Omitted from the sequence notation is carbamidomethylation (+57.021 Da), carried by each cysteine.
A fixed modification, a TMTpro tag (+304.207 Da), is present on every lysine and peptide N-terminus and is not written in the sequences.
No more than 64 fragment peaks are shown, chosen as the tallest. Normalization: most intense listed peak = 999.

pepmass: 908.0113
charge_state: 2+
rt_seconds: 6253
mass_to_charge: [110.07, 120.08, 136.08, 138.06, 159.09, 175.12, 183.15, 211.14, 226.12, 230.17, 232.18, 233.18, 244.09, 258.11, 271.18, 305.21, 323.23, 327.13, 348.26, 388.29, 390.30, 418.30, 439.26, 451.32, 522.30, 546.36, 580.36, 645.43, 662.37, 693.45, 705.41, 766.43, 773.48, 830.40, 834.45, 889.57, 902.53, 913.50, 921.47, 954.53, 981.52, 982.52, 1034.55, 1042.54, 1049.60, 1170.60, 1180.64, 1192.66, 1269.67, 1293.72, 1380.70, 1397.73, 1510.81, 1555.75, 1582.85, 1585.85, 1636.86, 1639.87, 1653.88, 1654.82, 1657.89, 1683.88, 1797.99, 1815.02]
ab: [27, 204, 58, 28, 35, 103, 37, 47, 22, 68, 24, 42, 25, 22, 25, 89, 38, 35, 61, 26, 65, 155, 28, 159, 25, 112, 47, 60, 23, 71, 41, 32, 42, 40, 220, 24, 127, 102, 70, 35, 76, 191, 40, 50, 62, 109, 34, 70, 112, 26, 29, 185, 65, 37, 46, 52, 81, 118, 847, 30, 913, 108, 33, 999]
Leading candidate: LQVQEFMLSFLR, very strong
Elemental formula: C78[13C]7H136N18[15N]2O21S
Monoisotopic mass: 1814.0085 Da
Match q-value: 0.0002
Taxon: Rattus norvegicus
Observed mass: 1814.008 Da
Annotated peaks:
120.08  imm F
175.12  y1
271.18  y2-NH3
305.21  cleaved tag
390.30  a1
418.30  b1
522.30  y4
546.36  b2
645.43  b3
766.43  y6
773.48  b4
902.53  b5
913.50  y7
1042.54  y8
1049.60  b6
1170.60  y9
1180.64  b7
1269.67  y10
1293.72  b8
1380.70  y11-NH3
1397.73  y11
1815.02  precursor

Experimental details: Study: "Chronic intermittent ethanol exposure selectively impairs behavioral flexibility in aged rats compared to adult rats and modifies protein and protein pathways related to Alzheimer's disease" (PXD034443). organism=Rattus norvegicus. Experimental condition: material: hippocampus; time: aged (70 weeks old at start); tmt mix: ethanol gavage and water gavage rats; fraction: 4. The protein sample was treated with trypsin for digestion. The measurements were made on Q Exactive HF.